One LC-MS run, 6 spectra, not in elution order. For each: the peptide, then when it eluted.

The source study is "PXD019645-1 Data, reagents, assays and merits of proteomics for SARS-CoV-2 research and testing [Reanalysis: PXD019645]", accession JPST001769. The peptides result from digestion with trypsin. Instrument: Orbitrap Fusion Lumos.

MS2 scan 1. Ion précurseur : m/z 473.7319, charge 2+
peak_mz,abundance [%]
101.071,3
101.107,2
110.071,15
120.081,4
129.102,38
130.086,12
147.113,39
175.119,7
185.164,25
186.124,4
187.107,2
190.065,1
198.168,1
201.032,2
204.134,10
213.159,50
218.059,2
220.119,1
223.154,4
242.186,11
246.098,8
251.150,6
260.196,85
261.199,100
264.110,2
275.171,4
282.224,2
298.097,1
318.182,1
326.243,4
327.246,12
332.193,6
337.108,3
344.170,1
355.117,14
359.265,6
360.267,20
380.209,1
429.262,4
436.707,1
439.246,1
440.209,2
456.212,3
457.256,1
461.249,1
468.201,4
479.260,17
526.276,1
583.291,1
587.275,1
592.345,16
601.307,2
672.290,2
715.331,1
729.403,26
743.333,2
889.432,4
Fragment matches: 147.113 [y1 +K], 204.134 [y2 +G], 275.171 [y3 +A], 332.193 [y4 +G], 479.260 [y5 +F], 592.345 [y6 +L], 729.403 [y7 +H], 889.432 [y8 +C[Carbamidomethyl]], 218.059 [b2 +GC[Carbamidomethyl]], 355.117 [b3 +H], 468.201 [b4 +L], 672.290 [b6 +FG], 743.333 [b7 +A], 129.102 [y1-H2O], 130.086 [y1-NH3], 186.124 [y2-H2O], 187.107 [y2-NH3], 436.707 [y8-NH3++], 337.108 [b3-H2O], 190.065 [a2], 440.209 [a4], 715.331 [a7], 318.182 [internal LFG], 101.107 [immonium K], 110.071 [immonium H], 120.081 [immonium F]
Rank 1: GC[Carbamidomethyl]HLFGAGK
Chance of being right: 99%
Other possibilities: none found
Eluted at 4.2 min

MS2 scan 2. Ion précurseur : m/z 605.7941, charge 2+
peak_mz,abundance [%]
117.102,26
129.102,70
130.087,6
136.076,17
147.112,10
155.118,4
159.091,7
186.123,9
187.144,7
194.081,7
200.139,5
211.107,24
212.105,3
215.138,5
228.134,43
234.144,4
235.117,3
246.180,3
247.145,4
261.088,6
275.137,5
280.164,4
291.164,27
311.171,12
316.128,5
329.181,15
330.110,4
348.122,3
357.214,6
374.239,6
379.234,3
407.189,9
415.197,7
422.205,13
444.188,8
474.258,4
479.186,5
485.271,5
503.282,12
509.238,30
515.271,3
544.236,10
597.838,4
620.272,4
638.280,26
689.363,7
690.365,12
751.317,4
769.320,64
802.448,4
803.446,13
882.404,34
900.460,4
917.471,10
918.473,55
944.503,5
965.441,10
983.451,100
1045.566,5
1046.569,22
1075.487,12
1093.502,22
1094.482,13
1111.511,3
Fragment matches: 147.112 [y1 +K], 234.144 [y2 +S], 291.164 [y3 +G], 422.205 [y4 +M], 509.238 [y5 +S], 638.280 [y6 +E], 769.320 [y7 +M], 882.404 [y8 +I], 983.451 [y9 +T], 1111.511 [y10 +Q], 228.134 [b2 +VQ], 329.181 [b3 +T], 129.102 [y1-H2O], 130.087 [y1-NH3], 620.272 [y6-H2O], 751.317 [y7-H2O], 965.441 [y9-H2O], 1093.502 [y10-H2O], 1094.482 [y10-NH3], 211.107 [b2-NH3], 311.171 [b3-H2O], 200.139 [a2], 187.144 [internal TI-CO], 215.138 [internal TI], 261.088 [internal ME], 330.110 [internal MES-H2O], 348.122 [internal MES]
Rank 1: VQTIMESMGSK
Chance of being right: 99%
Other possibilities: none found
Eluted at 7.7 min

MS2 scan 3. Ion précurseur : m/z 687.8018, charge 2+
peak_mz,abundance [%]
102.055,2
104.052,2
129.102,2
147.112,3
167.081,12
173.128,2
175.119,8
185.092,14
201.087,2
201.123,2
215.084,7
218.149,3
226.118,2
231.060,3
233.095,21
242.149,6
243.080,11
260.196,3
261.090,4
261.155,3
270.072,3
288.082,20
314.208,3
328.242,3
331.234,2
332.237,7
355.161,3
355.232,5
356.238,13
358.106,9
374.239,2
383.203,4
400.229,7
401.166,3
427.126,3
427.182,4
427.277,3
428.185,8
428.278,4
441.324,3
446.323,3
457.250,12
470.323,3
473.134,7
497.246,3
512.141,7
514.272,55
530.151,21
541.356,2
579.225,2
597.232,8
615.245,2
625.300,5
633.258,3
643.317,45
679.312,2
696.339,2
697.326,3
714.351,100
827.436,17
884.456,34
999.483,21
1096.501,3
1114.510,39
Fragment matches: 175.119 [y1 +R], 400.229 [y3 +PQ], 457.250 [y4 +G], 514.272 [y5 +G], 643.317 [y6 +E], 714.351 [y7 +A], 827.436 [y8 +L], 884.456 [y9 +G], 999.483 [y10 +D], 1114.510 [y11 +D], 261.090 [b2 +EM], 383.203 [y3-NH3], 497.246 [y5-NH3], 625.300 [y6-H2O], 696.339 [y7-H2O], 697.326 [y7-NH3], 1096.501 [y11-H2O], 243.080 [b2-H2O], 358.106 [b3-H2O], 473.134 [b4-H2O], 530.151 [b5-H2O], 102.055 [a1], 233.095 [a2], 201.087 [internal AE], 226.118 [internal PQ], 231.060 [internal DD], 242.149 [internal GLA], 288.082 [internal DDG], 401.166 [internal DDGL], 104.052 [immonium M]
Rank 1: EMDDGLAEGGPQR
Chance of being right: 99%
Other possibilities: none found
Eluted at 6.6 min

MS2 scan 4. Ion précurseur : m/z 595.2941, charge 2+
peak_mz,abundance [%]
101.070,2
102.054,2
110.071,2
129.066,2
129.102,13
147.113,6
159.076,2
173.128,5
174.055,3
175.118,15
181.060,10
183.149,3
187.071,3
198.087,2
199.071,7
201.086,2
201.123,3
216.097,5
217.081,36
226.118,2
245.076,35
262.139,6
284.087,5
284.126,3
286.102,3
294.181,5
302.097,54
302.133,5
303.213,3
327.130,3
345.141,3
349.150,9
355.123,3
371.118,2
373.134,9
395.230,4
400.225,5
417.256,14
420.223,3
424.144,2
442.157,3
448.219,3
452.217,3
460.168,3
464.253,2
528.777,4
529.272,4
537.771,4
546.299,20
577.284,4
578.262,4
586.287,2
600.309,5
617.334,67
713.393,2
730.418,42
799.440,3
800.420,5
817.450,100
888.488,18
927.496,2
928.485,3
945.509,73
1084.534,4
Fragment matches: 175.118 [y1 +R], 303.213 [y2 +K], 417.256 [y3 +N], 546.299 [y4 +E], 617.334 [y5 +A], 730.418 [y6 +L], 817.450 [y7 +S], 888.488 [y8 +A], 945.509 [y9 +G], 245.076 [b2 +DE], 302.097 [b3 +G], 373.134 [b4 +A], 460.168 [b5 +S], 400.225 [y3-NH3], 529.272 [y4-NH3], 600.309 [y5-NH3], 713.393 [y6-NH3], 799.440 [y7-H2O], 800.420 [y7-NH3], 927.496 [y9-H2O], 928.485 [y9-NH3], 464.253 [y9-H2O++], 528.777 [y10-H2O++], 284.087 [b3-H2O], 355.123 [b4-H2O], 442.157 [b5-H2O], 217.081 [a2], 345.141 [a4], 586.287 [precursor-H2O++], 101.070 [internal GA-CO], 129.066 [internal GA], 159.076 [internal AS], 173.128 [internal SL-CO], 187.071 [internal EG], 198.087 [internal GAS-H2O], 201.086 [internal AE], 201.123 [internal SL], 216.097 [internal GAS], 102.054 [immonium E]
Rank 1: DEGASLAENKR
Chance of being right: 99%
Other possibilities: none found
Eluted at 3.2 min

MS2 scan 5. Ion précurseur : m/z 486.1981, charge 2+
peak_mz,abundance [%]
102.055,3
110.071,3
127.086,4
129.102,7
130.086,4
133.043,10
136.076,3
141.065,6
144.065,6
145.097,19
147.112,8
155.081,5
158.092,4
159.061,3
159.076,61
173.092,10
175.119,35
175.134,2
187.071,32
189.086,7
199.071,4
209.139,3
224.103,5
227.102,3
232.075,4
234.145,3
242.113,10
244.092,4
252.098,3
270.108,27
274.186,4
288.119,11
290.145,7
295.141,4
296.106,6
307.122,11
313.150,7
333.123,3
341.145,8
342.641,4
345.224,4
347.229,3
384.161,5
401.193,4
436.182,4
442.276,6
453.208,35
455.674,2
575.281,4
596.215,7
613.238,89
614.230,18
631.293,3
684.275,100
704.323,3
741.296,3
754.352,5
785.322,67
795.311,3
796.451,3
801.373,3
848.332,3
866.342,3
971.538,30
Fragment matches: 175.119 [y1 +R], 290.145 [y2 +D], 453.208 [y3 +Y], 613.238 [y4 +C[Carbamidomethyl]], 307.122 [y4++], 684.275 [y5 +A], 342.641 [y5++], 785.322 [y6 +T], 187.071 [b2 +DA], 288.119 [b3 +T], 158.092 [y1-NH3], 436.182 [y3-NH3], 596.215 [y4-NH3], 384.161 [y6-H2O++], 270.108 [b3-H2O], 341.145 [b4-H2O], 159.076 [a2], 145.097 [internal AT-CO], 155.081 [internal AT-H2O], 173.092 [internal AT], 232.075 [internal AC[Carbamidomethyl]], 333.123 [internal TAC[Carbamidomethyl]], 133.043 [immonium C(cam)], 136.076 [immonium Y]
Rank 1: DATAC[Carbamidomethyl]YDR
Chance of being right: 99%
Other possibilities: none found
Eluted at 3.7 min

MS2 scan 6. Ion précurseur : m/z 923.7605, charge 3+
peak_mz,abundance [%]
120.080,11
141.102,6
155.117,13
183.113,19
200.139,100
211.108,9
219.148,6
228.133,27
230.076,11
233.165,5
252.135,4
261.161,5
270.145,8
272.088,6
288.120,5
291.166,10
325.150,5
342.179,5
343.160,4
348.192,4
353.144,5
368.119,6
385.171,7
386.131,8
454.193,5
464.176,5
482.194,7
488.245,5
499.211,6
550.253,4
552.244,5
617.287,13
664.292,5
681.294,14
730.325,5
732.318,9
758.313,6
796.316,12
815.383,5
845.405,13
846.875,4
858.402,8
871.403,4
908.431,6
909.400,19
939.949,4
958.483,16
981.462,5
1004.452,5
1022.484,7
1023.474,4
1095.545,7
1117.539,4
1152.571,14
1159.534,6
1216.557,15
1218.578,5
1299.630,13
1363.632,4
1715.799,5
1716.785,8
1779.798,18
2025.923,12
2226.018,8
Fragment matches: 291.166 [y3 +GSK], 552.244 [y5 +NM[Oxidation]], 681.294 [y6 +E], 796.316 [y7 +D], 909.400 [y8 +L], 1022.484 [y9 +L], 1159.534 [y10 +H], 1216.557 [y11 +G], 1363.632 [y12 +F], 846.875 [y15++ +AEE], 1779.798 [y16 +S], 939.949 [y17++ +V], 2025.923 [y18 +F], 2226.018 [y20 +SL], 228.133 [b2 +NL], 342.179 [b3 +N], 488.245 [y5-CH4SO], 617.287 [y6-CH4SO], 732.318 [y7-CH4SO], 845.405 [y8-CH4SO], 958.483 [y9-CH4SO], 1004.452 [y9-H2O], 1095.545 [y10-CH4SO], 1152.571 [y11-CH4SO], 1299.630 [y12-CH4SO], 1715.799 [y16-CH4SO], 211.108 [b2-NH3], 325.150 [b3-NH3], 200.139 [a2], 230.076 [internal ND], 233.165 [internal LF-CO], 261.161 [internal LF], 288.120 [internal SAE], 343.160 [internal LND], 348.192 [internal SLF], 120.080 [immonium F]
Rank 1: NLNDSSLFVSAEEFGHLLDENM[Oxidation]GSK
Chance of being right: 99%
Other possibilities: none found
Eluted at 16.0 min